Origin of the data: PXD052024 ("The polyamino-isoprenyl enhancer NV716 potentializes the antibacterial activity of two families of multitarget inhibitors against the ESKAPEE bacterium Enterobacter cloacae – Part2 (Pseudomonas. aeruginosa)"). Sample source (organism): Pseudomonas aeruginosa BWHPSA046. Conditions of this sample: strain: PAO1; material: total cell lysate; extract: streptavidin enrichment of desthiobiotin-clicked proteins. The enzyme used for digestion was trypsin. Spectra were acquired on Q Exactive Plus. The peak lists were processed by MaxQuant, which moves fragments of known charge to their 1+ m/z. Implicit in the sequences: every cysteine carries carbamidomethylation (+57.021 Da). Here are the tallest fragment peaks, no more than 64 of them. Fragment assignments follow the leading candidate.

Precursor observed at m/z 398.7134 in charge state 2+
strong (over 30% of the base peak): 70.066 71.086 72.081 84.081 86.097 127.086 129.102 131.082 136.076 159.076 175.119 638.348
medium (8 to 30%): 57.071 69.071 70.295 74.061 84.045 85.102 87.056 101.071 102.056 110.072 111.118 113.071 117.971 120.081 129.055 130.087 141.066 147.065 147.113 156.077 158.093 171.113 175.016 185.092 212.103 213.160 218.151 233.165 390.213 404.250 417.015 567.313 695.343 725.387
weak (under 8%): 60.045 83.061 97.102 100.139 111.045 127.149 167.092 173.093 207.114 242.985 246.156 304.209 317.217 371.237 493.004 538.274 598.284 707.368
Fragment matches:
60.045 → immonium S
72.081 → immonium V
84.081 → immonium K-NH3
129.102 → y1-H2O
130.087 → y1-NH3
131.082 → a2
136.076 → immonium Y
141.066 → b2-H2O
147.113 → y1
159.076 → b2
212.103 → b3-H2O
218.151 → y2
317.217 → y3
404.250 → y4
567.313 → y5
638.348 → y6
707.368 → y7-H2O
725.387 → y7
Ranked matches:
- ASAYSVAK (very high, 99%)
Mods: none; Monoisotopic mass: 795.4127 Da; Mass error: -0.5 ppm; Share of listed intensity explained: 35%; Bond coverage: 7 of 7; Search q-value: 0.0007; Protein: DNA topoisomerase 1 (topA, Q9HZJ5); Residues whose order the peaks leave open: none